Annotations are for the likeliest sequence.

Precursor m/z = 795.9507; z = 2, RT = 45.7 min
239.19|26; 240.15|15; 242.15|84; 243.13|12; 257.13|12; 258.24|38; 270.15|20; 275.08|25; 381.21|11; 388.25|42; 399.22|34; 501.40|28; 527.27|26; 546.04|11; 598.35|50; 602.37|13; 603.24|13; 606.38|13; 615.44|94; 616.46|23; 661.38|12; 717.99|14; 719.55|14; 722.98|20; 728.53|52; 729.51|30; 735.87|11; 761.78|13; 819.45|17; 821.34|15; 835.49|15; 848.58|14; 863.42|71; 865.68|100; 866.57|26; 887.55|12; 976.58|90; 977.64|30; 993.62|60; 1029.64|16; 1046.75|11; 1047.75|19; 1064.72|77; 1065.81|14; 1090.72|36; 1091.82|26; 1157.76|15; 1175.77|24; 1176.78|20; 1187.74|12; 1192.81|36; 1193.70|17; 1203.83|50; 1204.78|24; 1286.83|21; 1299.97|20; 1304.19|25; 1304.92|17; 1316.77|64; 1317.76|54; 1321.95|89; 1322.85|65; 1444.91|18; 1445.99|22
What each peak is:
275.08 y2
388.25 y3
501.40 y4
615.44 y5
728.53 y6
865.68 y7
993.62 y8
1064.72 y9
1192.81 y10
1321.95 y11
661.38 y11^2+
717.99 y12^2+
270.15 b2
399.22 b3
527.27 b4
598.35 b5
863.42 b7
976.58 b8
1090.72 b9
546.04 b9^2+
1203.83 b10
602.37 b10^2+
1316.77 b11
1444.91 b12
722.98 b12^2+
257.13 y2-H2O
258.24 y2-NH3
848.58 y7-NH3
381.21 b3-H2O
242.15 a2
835.49 a7
1175.77 y10-NH3 or a10
616.46 y5 13C
729.51 y6 13C
866.57 y7 13C
977.64 b8 13C
1065.81 y9 13C
1091.82 b9 13C
1193.70 y10 13C
1204.78 b10 13C
1317.76 b11 13C
1322.85 y11 13C
Best match: (cam)-VIEQAQHINLLQK - 90%
Calculated monoisotopic mass: 1589.8889 Da | Matched intensity: 82% | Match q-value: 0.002 | Observed mass: 1589.887 Da | Order not fixed by the main ion series: none

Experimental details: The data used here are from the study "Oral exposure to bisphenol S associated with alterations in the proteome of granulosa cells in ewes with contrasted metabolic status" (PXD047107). The sample was sourced from Ovis aries. Sample conditions: strain: Ile-de-France; material: granulosa cells from preovulatory follicles; fraction: gel band 4. Protease used: trypsin. Run on LTQ Orbitrap Velos. Fragment tolerance: 0.5 m/z.